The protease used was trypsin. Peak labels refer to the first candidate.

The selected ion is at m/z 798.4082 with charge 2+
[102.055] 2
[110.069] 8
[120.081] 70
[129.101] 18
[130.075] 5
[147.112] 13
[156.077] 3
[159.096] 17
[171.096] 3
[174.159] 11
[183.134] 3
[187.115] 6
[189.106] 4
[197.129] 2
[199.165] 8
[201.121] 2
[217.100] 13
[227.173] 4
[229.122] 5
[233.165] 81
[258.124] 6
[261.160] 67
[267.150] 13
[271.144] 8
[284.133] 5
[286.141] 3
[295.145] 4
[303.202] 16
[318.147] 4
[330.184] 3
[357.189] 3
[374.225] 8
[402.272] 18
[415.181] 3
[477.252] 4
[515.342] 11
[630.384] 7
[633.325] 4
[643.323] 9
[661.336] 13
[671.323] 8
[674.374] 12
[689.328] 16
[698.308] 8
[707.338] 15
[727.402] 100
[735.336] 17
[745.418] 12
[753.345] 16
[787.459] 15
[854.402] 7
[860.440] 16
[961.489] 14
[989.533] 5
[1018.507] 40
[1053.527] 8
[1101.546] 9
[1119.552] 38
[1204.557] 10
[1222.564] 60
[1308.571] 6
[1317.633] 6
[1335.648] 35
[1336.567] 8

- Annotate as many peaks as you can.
  120.081,imm. F
129.101,y1-H2O
147.112,y1
189.106,int(LC-CO)
217.100,int(LC)
227.173,int(LL)
233.165,a2
261.160,b2
303.202,y3
318.147,int(LCT)
330.184,int(LLC)
402.272,y4
477.252,b4
630.384,y6
727.402,y7-H2O
745.418,y7
860.440,y8
961.489,y9
1018.507,y10
1101.546,y11-H2O
1119.552,y11
1204.557,y12-H2O
1222.564,y12
1317.633,y13-H2O
1335.648,y13

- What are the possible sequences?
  {"FLLCTGTDDDIVGVK": 0.90}